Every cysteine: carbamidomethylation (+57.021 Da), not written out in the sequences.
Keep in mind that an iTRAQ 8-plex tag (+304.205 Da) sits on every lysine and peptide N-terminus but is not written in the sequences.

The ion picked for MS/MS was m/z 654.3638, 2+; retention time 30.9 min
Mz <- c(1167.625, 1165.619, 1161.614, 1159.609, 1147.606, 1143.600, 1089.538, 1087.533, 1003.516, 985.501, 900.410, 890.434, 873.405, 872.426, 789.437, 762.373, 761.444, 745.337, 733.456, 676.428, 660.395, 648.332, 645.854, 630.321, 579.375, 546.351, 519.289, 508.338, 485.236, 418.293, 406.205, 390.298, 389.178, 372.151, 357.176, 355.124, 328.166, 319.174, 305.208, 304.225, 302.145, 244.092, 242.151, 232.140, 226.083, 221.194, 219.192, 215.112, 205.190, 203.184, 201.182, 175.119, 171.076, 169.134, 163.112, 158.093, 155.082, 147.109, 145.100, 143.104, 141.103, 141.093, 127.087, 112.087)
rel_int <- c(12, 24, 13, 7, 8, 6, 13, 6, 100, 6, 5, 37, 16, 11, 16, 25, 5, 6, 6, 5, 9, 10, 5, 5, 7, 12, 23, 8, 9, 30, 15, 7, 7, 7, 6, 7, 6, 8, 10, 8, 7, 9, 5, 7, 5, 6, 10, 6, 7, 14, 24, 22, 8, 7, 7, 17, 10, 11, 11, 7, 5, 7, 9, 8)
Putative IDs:
1. LQNELSSGR, probability 99%
Explained intensity: 44%
Bonds covered: 8 of 8
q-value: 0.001
Measured neutral mass: 1306.713 Da
Matched peaks:
- y(1) +R, 175.119
- y(2) +G, 232.140
- y(3) +S, 319.174
- y(4) +S, 406.205
- y(5) +L, 519.289
- y(6) +E, 648.332
- y(7) +N, 762.373
- y(8) +Q, 890.434
- b(1) +L, 418.293
- b(2) +Q, 546.351
- b(3) +N, 660.395
- b(4) +E, 789.437
- y(1)-NH3, 158.093
- y(2)-NH3, 215.112
- y(3)-NH3, 302.145
- y(4)-NH3, 389.178
- y(6)-H2O, 630.321
- y(7)-NH3, 745.337
- y(8)-H2O, 872.426
- y(8)-NH3, 873.405
- a(1), 390.298
- a(4), 761.444
- parent-NH3^2, 645.854
- int NEL, 357.176
- int QNE, 372.151
- int QNEL, 485.236
- immonium R-NH3, 112.087

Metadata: Organism: Capra hircus. Experimental condition: strain: Anhui white goat; material: ovary; itraq mix: prepubertal and pubertal ovaries. Proteolytic enzyme: trypsin. Instrument of acquisition: Q Exactive HF.